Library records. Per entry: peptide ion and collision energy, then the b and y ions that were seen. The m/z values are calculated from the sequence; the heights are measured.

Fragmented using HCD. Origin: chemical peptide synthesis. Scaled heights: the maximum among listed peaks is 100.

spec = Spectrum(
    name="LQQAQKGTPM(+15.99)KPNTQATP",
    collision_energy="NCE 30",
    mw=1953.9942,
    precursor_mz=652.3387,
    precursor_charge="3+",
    MZ=np.array([116.071, 217.118, 242.150, 370.208, 428.238, 569.304, 614.329, 754.421, 834.430, 855.468, 856.452, 857.433, 869.949, 920.473, 921.462]),
    height=np.array([100, 33, 58, 15, 6, 9, 16, 5, 5, 33, 15, 10, 11, 12, 10]),
    label=["y1", "y2", "b2", "b3", "b8^2", "b5", "b11^2", "b7", "b15^2", "b8", "y8", "y16^2", "b16^2", "b17^2", "y17^2"]
)

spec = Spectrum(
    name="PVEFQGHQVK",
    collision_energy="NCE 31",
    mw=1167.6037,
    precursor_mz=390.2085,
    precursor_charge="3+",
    MZ=np.array([147.113, 197.128, 246.181, 256.153, 284.664, 326.171, 348.693, 374.240, 398.193, 422.227, 462.222, 473.239, 486.749, 511.299, 536.283, 568.320, 696.379, 795.378, 843.447, 972.490]),
    height=np.array([52, 55, 18, 14, 4, 43, 9, 32, 15, 53, 16, 20, 14, 38, 20, 100, 36, 7, 56, 15]),
    label=["y1", "b2", "y2", "y4^2", "y5^2", "b3", "y6^2", "y3", "b7^2", "y7^2", "b8^2", "b4", "y8^2", "y4", "y9^2", "y5", "y6", "b7", "y7", "y8"]
)

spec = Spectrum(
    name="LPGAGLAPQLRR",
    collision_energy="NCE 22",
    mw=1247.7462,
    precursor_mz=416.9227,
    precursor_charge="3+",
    MZ=np.array([211.144, 455.783, 491.301, 519.812, 568.338]),
    height=np.array([8, 14, 11, 100, 67]),
    label=["b2", "y8^2", "y9^2", "y10^2", "y11^2"]
)

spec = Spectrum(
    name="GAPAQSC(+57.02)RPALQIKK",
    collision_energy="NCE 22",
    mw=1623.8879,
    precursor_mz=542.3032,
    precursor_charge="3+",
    MZ=np.array([129.066, 600.848, 664.877, 700.396, 748.922]),
    height=np.array([21, 14, 21, 21, 100]),
    label=["b2", "y10^2", "y11^2", "y12^2", "y13^2"]
)

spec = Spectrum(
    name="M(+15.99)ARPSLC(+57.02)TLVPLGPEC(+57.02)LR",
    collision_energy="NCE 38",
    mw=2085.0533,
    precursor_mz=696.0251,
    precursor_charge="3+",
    MZ=np.array([175.119, 280.136, 288.203, 336.679, 375.181, 416.694, 448.234, 471.247, 559.266, 672.350, 674.329, 731.350, 832.380, 844.435, 933.428, 941.487, 1040.556, 1046.512, 1145.581]),
    height=np.array([30, 7, 5, 4, 3, 7, 8, 6, 10, 21, 18, 41, 14, 19, 20, 100, 8, 14, 7]),
    label=["y1", "b5^2", "y2", "b6^2", "b3", "b7^2", "y3", "y8^2", "b5", "b6", "y5", "y6", "b7", "y7", "b8", "y8", "y9", "b9", "b10"]
)

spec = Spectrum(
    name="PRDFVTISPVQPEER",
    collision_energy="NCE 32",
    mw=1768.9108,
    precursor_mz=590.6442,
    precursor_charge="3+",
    MZ=np.array([175.119, 254.161, 265.632, 304.162, 308.166, 358.690, 369.188, 415.232, 427.722, 433.204, 458.748, 471.238, 507.274, 516.257, 530.257, 615.325, 658.315, 716.373, 757.384, 829.457, 854.437, 916.489, 941.469, 1054.553, 1112.610, 1240.668]),
    height=np.array([11, 3, 9, 20, 2, 10, 3, 2, 39, 4, 13, 18, 8, 8, 100, 24, 60, 55, 27, 30, 99, 32, 40, 4, 5, 2]),
    label=["y1", "b2", "y4^2", "y2", "b5^2", "b6^2", "b3", "b7^2", "y7^2", "y3", "b8^2", "y8^2", "b9^2", "b4", "y4", "b5", "y5", "b6", "y6", "b7", "y7", "b8", "y8", "y9", "b10", "b11"]
)

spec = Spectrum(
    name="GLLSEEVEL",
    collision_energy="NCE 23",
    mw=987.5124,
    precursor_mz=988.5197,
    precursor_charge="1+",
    MZ=np.array([284.197, 360.213, 371.229, 489.255, 500.271, 618.298, 629.314, 705.330, 728.383, 818.414, 857.425]),
    height=np.array([3, 2, 4, 5, 11, 6, 40, 7, 100, 6, 70]),
    label=["b3", "y3", "b4", "y4", "b5", "y5", "b6", "y6", "b7", "y7", "b8"]
)

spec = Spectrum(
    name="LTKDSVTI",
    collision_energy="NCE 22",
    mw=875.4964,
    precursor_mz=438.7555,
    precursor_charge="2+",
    MZ=np.array([132.102, 215.139, 233.150, 322.684, 343.234, 373.208, 458.261, 545.293, 644.361, 662.372, 745.409, 763.420]),
    height=np.array([87, 34, 100, 2, 2, 38, 7, 6, 84, 59, 98, 60]),
    label=["y1", "b2", "y2", "b6^2", "b3", "b7^2", "b4", "b5", "b6", "y6", "b7", "y7"]
)

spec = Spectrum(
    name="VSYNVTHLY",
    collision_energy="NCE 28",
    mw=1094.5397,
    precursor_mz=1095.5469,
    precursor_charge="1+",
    MZ=np.array([295.165, 432.224, 464.214, 533.272, 563.282, 632.340, 664.330, 746.383, 801.389, 909.446, 914.473, 996.479]),
    height=np.array([2, 60, 17, 42, 11, 8, 10, 8, 76, 8, 100, 5]),
    label=["y2", "y3", "b4", "y4", "b5", "y5", "b6", "y6", "b7", "y7", "b8", "y8"]
)

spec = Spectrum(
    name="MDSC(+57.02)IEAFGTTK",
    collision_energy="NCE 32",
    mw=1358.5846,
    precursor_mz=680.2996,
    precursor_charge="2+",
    MZ=np.array([147.113, 247.075, 248.160, 334.107, 349.208, 406.230, 494.137, 513.750, 553.298, 607.221, 624.335, 753.378, 866.462, 1026.492, 1113.525, 1228.551]),
    height=np.array([9, 66, 20, 19, 13, 39, 10, 4, 41, 2, 54, 100, 62, 19, 40, 27]),
    label=["y1", "b2", "y2", "b3", "y3", "y4", "b4", "y9^2", "y5", "b5", "y6", "y7", "y8", "y9", "y10", "y11"]
)

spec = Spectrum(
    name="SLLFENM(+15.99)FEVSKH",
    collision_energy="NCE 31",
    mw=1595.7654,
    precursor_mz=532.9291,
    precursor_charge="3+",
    MZ=np.array([156.077, 201.123, 284.172, 314.207, 371.204, 373.695, 447.213, 470.272, 504.234, 568.756, 599.315, 642.290, 698.832, 746.383, 893.419, 1007.461, 1136.504]),
    height=np.array([100, 44, 7, 8, 19, 1, 3, 16, 17, 16, 14, 46, 52, 20, 5, 6, 6]),
    label=["y1", "b2", "y2", "b3", "y3", "y6^2", "y7^2", "y4", "y8^2", "y9^2", "y5", "y10^2", "y11^2", "y6", "y7", "y8", "y9"]
)

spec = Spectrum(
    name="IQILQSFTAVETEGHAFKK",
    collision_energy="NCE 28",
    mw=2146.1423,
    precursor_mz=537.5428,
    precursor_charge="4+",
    MZ=np.array([147.113, 242.150, 275.208, 344.200, 355.234, 382.536, 422.276, 439.898, 459.246, 468.318, 493.313, 523.767, 573.301, 596.377, 608.820, 659.344, 667.686, 683.409, 687.394, 732.878, 776.394, 816.436, 830.477, 840.423, 896.965, 917.484, 1046.526, 1145.595]),
    height=np.array([10, 45, 4, 2, 32, 3, 4, 4, 15, 17, 5, 31, 63, 10, 64, 100, 1, 19, 10, 13, 16, 6, 3, 4, 2, 14, 13, 3]),
    label=["y1", "b2", "y2", "y6^2", "b3", "y10^3", "y3", "y12^3", "y8^2", "b4", "y4", "y9^2", "y10^2", "b5", "y11^2", "y12^2", "b18^3", "b6", "y6", "y13^2", "y14^2", "y7", "b7", "y15^2", "y16^2", "y8", "y9", "y10"]
)

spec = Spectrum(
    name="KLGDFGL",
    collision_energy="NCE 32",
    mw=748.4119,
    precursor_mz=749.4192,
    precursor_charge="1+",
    MZ=np.array([132.102, 189.123, 242.186, 299.208, 336.192, 414.235, 451.219, 508.240, 561.303, 618.325, 621.324]),
    height=np.array([3, 10, 15, 25, 31, 100, 3, 15, 52, 27, 21]),
    label=["y1", "y2", "b2", "b3", "y3", "b4", "y4", "y5", "b5", "b6", "y6"]
)

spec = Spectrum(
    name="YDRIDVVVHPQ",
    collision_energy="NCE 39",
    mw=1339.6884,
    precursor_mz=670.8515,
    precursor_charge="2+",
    MZ=np.array([147.076, 244.129, 279.098, 381.188, 397.214, 435.199, 663.310, 762.378, 861.446, 960.515, 1097.574]),
    height=np.array([66, 100, 2, 2, 2, 5, 25, 19, 26, 24, 10]),
    label=["y1", "y2", "b2", "y3", "y7^2", "b3", "b5", "b6", "b7", "b8", "b9"]
)